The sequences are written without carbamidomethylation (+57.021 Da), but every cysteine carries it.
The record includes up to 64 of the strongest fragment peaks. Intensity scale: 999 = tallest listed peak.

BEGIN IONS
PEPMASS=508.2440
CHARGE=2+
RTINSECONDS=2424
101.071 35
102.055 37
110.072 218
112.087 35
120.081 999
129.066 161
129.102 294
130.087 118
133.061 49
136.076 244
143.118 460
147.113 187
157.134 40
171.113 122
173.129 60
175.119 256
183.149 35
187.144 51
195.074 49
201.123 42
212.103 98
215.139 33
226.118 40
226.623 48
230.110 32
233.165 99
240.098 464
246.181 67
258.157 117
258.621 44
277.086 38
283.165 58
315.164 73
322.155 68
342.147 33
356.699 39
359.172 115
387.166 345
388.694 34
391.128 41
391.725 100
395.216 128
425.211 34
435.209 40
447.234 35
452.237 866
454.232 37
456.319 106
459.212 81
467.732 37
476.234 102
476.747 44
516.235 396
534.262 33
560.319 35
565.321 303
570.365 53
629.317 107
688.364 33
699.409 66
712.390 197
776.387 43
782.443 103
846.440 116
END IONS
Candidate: [Gln->pyro-Glu]-QQFLGHM[Oxidation]R (0.99)
Modifications: cyclisation to pyroglutamate on the N-terminus and oxidation on M7
Bond coverage: 6 of 7
Organism: Homo sapiens
Observed mass: 1014.473 Da
Assigned peaks: 120.081 (imm. F), 452.237 (y4-CH4SO), 240.098 (b2), 516.235 (y4), 387.166 (b3), 565.321 (y5-CH4SO), 175.119 (y1), 110.072 (imm. H), 712.390 (y6-CH4SO), 395.216 (y3-CH4SO), 258.157 (y2-CH4SO), 359.172 (a3), 629.317 (y5), 212.103 (a2), 459.212 (y3), 315.164 (y5²⁺), 322.155 (y2), 283.165 (y5-CH4SO²⁺), 226.623 (y4-CH4SO²⁺), 258.621 (y4²⁺), 776.387 (y6), 356.699 (y6-CH4SO²⁺), 101.071 (imm. Q), 112.087 (imm. R-NH3), 388.694 (y6²⁺)

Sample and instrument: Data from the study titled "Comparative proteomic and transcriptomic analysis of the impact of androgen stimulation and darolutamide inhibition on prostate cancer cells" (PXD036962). Source species: Homo sapiens. Sample conditions: strain: VCaP; material: prostate cancer cell line. The protease used was trypsin. Instrument: Q Exactive Plus, HCD.